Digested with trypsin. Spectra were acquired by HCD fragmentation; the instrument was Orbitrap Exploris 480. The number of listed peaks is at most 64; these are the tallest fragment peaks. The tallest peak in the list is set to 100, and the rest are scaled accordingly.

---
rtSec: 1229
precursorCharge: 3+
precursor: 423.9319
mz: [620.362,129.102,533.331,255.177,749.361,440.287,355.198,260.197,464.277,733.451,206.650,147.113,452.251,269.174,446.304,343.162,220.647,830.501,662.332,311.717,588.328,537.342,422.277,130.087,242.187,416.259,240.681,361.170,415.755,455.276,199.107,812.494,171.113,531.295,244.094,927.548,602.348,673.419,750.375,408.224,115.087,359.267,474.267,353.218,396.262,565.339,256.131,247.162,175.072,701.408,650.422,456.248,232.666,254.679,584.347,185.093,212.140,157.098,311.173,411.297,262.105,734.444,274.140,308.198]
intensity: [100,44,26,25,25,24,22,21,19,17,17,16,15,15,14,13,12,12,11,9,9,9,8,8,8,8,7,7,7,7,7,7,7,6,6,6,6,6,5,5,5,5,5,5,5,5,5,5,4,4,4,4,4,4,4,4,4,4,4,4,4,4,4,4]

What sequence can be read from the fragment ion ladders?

Neutral mass 1268.774 Da (precursor m/z 423.9319, 3+).

y ladder, read from the C-terminal end, beginning with water plus a proton (19.018):
y1 147.113: +128.095 = K
y2 260.197: +113.084 = L/I
y3 359.267: +99.070 = V
y4 446.304: +87.037 = S
y5 533.331: +87.027 = S
y6 620.362: +87.031 = S
y7 733.451: +113.089 = L/I
y8 830.501: +97.050 = P
y9 927.548: +97.047 = P
From the last y ion to the whole peptide (MH+): 342.23 = residues left unassigned

Reading the b ions from the N-terminus, with a proton (1.007) as the start:
b2 242.187: +241.180 = perhaps K + L/I (order unknown)
b4 440.287: +198.100 = perhaps P + T (order unknown)
b5 537.342: +97.055 = P
b6 650.422: +113.080 = L/I

Between the cleavages of b 242.187 and y 927.548, by the precursor mass: 101.05 = T

That gives {241.180}TPPLSSSVLK; these steps do not settle the rest. I and L are not distinguished.

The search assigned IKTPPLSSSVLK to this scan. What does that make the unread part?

IK weighs 241.179, for the gap of 241.180.
Its calculated mass is 1268.770 Da, and the precursor gives 1268.774.

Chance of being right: 99%
Peak assignments: y6 620.36, y1-H2O 129.10, y5 533.33, b4 440.29, y2 260.20, y9++ 464.28, y7 733.45, y1 147.11, b5++ 269.17, y4 446.30, b4++ 220.65, y8 830.50, b5 537.34, b4-H2O 422.28, y1-NH3 130.09, b2 242.19, y8++ iso1 416.26, internal SSSV 361.17, y8++ 415.76, y9-H2O++ 455.28, internal TP 199.11, y8-H2O 812.49, internal TP-CO 171.11, internal SSS-H2O 244.09, y9 927.55, y6-H2O 602.35, y3 359.27, internal SSV-H2O 256.13, internal SS 175.07, b6 650.42, internal SSS 262.11, internal SSV 274.14, internal PPL 308.20